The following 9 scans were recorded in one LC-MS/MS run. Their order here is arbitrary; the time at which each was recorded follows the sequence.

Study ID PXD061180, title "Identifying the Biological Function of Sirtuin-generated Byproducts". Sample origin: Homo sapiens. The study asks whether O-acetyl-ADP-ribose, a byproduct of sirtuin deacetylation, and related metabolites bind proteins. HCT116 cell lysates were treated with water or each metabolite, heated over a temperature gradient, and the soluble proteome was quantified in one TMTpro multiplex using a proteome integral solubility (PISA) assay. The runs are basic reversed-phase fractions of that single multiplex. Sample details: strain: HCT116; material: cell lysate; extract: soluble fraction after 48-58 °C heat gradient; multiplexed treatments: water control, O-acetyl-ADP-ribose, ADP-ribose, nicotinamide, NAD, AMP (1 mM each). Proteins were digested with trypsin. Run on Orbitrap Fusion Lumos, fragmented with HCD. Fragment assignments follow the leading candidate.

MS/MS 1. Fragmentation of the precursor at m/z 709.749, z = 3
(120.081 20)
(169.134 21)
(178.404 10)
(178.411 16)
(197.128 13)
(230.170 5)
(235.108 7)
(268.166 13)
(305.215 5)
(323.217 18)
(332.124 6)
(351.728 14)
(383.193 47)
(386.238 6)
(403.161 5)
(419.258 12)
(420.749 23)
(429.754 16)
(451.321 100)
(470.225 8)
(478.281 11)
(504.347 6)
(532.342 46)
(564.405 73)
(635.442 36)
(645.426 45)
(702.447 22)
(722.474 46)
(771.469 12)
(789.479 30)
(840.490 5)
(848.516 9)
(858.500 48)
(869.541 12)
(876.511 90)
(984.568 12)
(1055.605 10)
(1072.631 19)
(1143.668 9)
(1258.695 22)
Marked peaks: {"451.321": "y1 +K(+304.21)", "564.405": "y2 +I", "635.442": "y3 +A", "722.474": "y4 +S", "869.541": "y5 +F", "984.568": "y6 +D", "1055.605": "y7 +A", "419.258": "b1 +(+304.21)-N", "532.342": "b2 +I", "645.426": "b3 +I", "702.447": "b4 +G", "789.479": "b5 +S", "876.511": "b6 +S", "1072.631": "b8 +PV", "1143.668": "b9 +A", "1258.695": "b10 +D", "771.469": "b5-H2O", "858.500": "b6-H2O", "504.347": "a2", "848.516": "a6", "169.134": "int. PV-CO", "197.128": "int. PV", "235.108": "int. FS", "268.166": "int. PVA", "383.193": "int. PVAD", "120.081": "imm F", "305.215": "intact tag"}
Rank 1: (+304.21)-NIIGSSPVADFSAIK(+304.21) 0.99
Elution time: 83.7 minutes

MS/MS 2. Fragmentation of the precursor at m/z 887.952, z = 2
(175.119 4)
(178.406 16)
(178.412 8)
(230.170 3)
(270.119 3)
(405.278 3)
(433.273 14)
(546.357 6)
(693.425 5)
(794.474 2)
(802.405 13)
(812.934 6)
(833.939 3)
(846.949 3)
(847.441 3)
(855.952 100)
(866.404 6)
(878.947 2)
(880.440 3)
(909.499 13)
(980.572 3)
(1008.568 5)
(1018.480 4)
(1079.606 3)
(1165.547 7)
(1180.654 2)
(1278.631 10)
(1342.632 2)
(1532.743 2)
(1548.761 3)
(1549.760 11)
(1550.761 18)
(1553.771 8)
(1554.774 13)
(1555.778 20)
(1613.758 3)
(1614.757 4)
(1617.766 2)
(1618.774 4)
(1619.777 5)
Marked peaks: {"175.119": "y1 +R", "866.404": "y8", "1342.632": "y12", "433.273": "b1 +(+304.21)-Q", "546.357": "b2 +L", "693.425": "b3 +F", "794.474": "b4 +T", "909.499": "b5 +D", "1008.568": "b6 +V", "1079.606": "b7 +A", "1180.654": "b8 +T", "802.405": "y8-CH4SO", "1018.480": "y10-CH4SO", "1165.547": "y11-CH4SO", "1278.631": "y12-CH4SO", "405.278": "a1", "980.572": "a6", "855.952": "precursor-CH4SO^2", "878.947": "precursor-H2O^2"}
Rank 1: (+304.21)-QLFTDVATGEM(+15.99)SR 0.99
Elution time: 37.6 minutes

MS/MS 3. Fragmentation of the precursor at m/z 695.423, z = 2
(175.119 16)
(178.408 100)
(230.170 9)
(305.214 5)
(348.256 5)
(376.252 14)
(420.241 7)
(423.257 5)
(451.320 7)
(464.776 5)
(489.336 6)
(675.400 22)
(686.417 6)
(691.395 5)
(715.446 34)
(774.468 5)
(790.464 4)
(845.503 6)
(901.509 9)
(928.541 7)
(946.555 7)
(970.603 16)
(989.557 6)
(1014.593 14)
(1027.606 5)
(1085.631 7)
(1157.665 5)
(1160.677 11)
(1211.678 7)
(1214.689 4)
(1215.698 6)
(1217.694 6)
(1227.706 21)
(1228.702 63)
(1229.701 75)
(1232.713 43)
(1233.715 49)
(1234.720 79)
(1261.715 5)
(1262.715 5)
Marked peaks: {"175.119": "y1 +R", "715.446": "y7", "901.509": "y9 +AD", "1014.593": "y10 +L", "376.252": "b1 +(+304.21)-A", "489.336": "b2 +L", "675.400": "b4 +AD", "774.468": "b5 +V", "845.503": "b6 +A", "946.555": "b7 +T", "928.541": "b7-H2O", "1027.606": "b8-H2O", "348.256": "a1", "686.417": "precursor-H2O^2", "305.214": "intact tag"}
Rank 1: (+304.21)-ALADVATVLGR 0.99
Elution time: 70.5 minutes

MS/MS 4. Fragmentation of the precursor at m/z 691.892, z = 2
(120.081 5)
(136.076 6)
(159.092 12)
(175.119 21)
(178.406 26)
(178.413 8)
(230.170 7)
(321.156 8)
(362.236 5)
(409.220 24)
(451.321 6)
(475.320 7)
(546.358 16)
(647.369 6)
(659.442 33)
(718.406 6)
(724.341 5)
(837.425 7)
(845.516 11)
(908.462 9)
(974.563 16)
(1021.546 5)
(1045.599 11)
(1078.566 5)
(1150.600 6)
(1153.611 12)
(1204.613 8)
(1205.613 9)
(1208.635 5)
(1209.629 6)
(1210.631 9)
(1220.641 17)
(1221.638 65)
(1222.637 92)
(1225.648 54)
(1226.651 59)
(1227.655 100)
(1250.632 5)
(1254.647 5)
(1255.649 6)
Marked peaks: {"175.119": "y1 +R", "409.220": "y3 +AY", "724.341": "y5 +WE", "837.425": "y6 +L", "908.462": "y7 +A", "1021.546": "y8 +L", "362.236": "b1 +(+304.21)-G", "475.320": "b2 +L", "546.358": "b3 +A", "659.442": "b4 +L", "845.516": "b5 +W", "974.563": "b6 +E", "1045.599": "b7 +A", "321.156": "y2-NH3", "136.076": "imm Y", "159.092": "imm W"}
Rank 1: (+304.21)-GLALWEAYR 0.99
Elution time: 59.0 minutes

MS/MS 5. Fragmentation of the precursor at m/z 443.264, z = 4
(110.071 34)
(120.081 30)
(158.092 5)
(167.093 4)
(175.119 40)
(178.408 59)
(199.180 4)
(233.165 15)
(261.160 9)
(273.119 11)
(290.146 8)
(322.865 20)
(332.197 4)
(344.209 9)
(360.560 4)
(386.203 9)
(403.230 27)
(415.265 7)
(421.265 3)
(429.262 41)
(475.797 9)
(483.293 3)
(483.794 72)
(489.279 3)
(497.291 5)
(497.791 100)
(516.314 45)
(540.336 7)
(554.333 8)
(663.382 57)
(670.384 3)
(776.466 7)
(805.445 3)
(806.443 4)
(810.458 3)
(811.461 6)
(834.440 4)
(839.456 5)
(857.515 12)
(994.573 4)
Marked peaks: {"175.119": "y1 +R", "290.146": "y2 +D", "403.230": "y3 +L", "516.314": "y4 +L", "663.382": "y5 +F", "332.197": "y5^2", "776.466": "y6 +I", "344.209": "b3^2 +(+304.21)-RPE", "857.515": "b5 +IG", "429.262": "b5^2", "994.573": "b6 +H", "497.791": "b6^2", "554.333": "b7^2 +I", "158.092": "y1-NH3", "273.119": "y2-NH3", "386.203": "y3-NH3", "670.384": "b3-NH3", "489.279": "b6-NH3^2", "233.165": "int. IF-CO", "261.160": "int. IF", "110.071": "imm H", "120.081": "imm F"}
Rank 1: (+304.21)-RPEIGHIFLLDR 0.99
Elution time: 49.1 minutes

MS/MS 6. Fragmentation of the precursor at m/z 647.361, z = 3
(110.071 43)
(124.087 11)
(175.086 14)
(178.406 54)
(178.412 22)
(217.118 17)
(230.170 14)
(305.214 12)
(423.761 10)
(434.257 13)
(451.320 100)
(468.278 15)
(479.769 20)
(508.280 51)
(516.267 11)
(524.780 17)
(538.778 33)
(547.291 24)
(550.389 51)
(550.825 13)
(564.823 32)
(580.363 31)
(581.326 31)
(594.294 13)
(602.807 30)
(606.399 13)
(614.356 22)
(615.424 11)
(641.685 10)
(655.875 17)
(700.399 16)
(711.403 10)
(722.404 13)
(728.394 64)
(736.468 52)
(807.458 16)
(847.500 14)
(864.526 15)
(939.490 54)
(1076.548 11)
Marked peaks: {"451.320": "y1 +K(+304.21)", "550.389": "y2 +V", "736.468": "y3 +W", "864.526": "y4 +Q", "434.257": "b1 +(+304.21)-E", "581.326": "b2 +F", "728.394": "b3 +F", "939.490": "b5 +PN", "1076.548": "b6 +H", "538.778": "b6^2", "602.807": "b7^2 +Q", "847.500": "y4-NH3", "594.294": "b7-NH3^2", "700.399": "a3", "641.685": "precursor-NH3^3", "110.071": "imm H", "305.214": "intact tag"}
Rank 1: (+304.21)-EFFPNHQWVK(+304.21) 0.99
Elution time: 47.4 minutes

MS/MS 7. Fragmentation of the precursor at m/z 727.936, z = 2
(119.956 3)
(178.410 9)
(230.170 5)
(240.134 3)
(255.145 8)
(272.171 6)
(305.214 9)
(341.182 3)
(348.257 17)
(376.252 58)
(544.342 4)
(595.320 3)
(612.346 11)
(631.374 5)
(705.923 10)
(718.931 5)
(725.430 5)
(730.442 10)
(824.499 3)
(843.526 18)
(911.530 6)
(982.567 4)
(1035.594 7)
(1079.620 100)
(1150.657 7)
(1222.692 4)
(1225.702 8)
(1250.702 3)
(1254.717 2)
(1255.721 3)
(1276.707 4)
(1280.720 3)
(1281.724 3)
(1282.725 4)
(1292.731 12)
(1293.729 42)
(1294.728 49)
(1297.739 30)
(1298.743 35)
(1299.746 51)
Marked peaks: {"272.171": "y2 +PR", "612.346": "y6", "725.430": "y7 +L", "824.499": "y8 +V", "911.530": "y9 +S", "982.567": "y10 +A", "1079.620": "y11 +P", "376.252": "b1 +(+304.21)-A", "544.342": "b3 +PA", "631.374": "b4 +S", "730.442": "b5 +V", "843.526": "b6 +L", "255.145": "y2-NH3", "595.320": "y6-NH3", "348.257": "a1", "718.931": "precursor-H2O^2", "240.134": "int. PAA", "341.182": "int. PAAT", "305.214": "intact tag"}
Rank 1: (+304.21)-APASVLPAATPR 0.99
Elution time: 30.4 minutes

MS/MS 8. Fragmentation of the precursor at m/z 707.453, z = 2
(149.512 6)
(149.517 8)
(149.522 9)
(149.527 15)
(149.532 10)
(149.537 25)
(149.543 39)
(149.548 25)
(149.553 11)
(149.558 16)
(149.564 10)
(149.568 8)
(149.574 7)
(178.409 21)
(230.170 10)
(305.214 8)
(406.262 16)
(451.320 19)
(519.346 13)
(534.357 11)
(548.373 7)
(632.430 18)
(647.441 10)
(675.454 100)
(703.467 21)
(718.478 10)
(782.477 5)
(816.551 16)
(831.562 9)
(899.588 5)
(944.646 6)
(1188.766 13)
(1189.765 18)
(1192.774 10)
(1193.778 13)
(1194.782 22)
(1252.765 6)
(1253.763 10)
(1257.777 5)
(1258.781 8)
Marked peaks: {"451.320": "y1 +K(+304.21)", "782.477": "y4 +ALM(+15.99)", "406.262": "b1 +(+304.21)-T", "519.346": "b2 +I", "632.430": "b3 +L", "703.467": "b4 +A", "816.551": "b5 +L", "534.357": "y2-CH4SO", "647.441": "y3-CH4SO", "718.478": "y4-CH4SO", "831.562": "y5-CH4SO", "944.646": "y6-CH4SO", "899.588": "b6-CH4SO", "675.454": "precursor-CH4SO^2", "305.214": "intact tag"}
Rank 1: (+304.21)-TILALM(+15.99)K(+304.21) 0.99
Elution time: 52.4 minutes

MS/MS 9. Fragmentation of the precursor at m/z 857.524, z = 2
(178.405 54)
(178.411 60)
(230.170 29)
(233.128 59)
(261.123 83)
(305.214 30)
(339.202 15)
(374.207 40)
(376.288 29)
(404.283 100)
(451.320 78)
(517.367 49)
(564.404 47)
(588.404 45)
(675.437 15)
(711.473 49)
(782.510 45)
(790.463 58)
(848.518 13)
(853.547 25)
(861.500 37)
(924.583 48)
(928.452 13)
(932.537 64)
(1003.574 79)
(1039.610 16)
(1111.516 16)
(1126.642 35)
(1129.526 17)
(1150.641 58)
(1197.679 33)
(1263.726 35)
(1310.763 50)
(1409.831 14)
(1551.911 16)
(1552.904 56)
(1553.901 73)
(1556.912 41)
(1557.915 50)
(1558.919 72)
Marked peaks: {"451.320": "y1 +K(+304.21)", "564.404": "y2 +L", "711.473": "y3 +F", "782.510": "y4 +A", "853.547": "y5 +A", "924.583": "y6 +A", "1039.610": "y7 +D", "1126.642": "y8 +S", "1197.679": "y9 +A", "1310.763": "y10 +L", "404.283": "b1 +(+304.21)-V", "517.367": "b2 +L", "588.404": "b3 +A", "675.437": "b4 +S", "790.463": "b5 +D", "861.500": "b6 +A", "932.537": "b7 +A", "1003.574": "b8 +A", "1150.641": "b9 +F", "1263.726": "b10 +L", "376.288": "a1", "848.518": "precursor-H2O^2", "305.214": "intact tag"}
Rank 1: (+304.21)-VLASDAAAFLK(+304.21) 0.99
Elution time: 81.7 minutes